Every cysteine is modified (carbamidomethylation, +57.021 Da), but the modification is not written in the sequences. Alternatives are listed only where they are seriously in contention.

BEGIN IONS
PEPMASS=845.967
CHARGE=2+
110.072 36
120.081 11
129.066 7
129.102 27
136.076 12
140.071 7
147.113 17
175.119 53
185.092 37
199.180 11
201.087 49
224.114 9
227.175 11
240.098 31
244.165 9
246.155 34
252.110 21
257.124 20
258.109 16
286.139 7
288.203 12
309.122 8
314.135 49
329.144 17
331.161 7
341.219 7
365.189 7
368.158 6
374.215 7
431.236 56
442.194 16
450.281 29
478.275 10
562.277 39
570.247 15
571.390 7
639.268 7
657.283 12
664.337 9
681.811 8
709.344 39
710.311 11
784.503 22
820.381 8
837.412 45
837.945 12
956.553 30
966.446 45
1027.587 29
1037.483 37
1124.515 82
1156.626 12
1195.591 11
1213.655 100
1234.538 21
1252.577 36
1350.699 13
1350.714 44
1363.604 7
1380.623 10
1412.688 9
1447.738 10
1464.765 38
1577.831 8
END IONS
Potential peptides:
#1 ILNHGEAGDNVGLLLR (99%)
Mods: none
Chemical formula: C73H123N23O23
Calculated monoisotopic mass: 1689.9162 Da
Explained peaks:
ion	m/z
y12	1213.655
y1	175.119
y13	1350.714
y14	1464.765
imm(H)	110.072
internal GEA-H2O	240.098
y9	956.553
y10	1027.587
a4	450.281
y7	784.503
internal DNV	329.144
internal GEA	258.109
y2	288.203
y11	1156.626
b2	227.175
a2	199.180
b4	478.275
y14-NH3	1447.738
b6	664.337
y15	1577.831
y5	571.390
b3	341.219

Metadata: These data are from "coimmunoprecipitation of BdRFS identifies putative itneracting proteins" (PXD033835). Organism(s): Brachypodium distachyon. Sample conditions: material: leaf; health: healthy; extract: co-immunoprecipitation eluate, in-gel trypsin digest. Protease used: trypsin. Recorded on Q Exactive HF. Where isotope peaks gave a fragment's charge, it was converted to its singly charged m/z.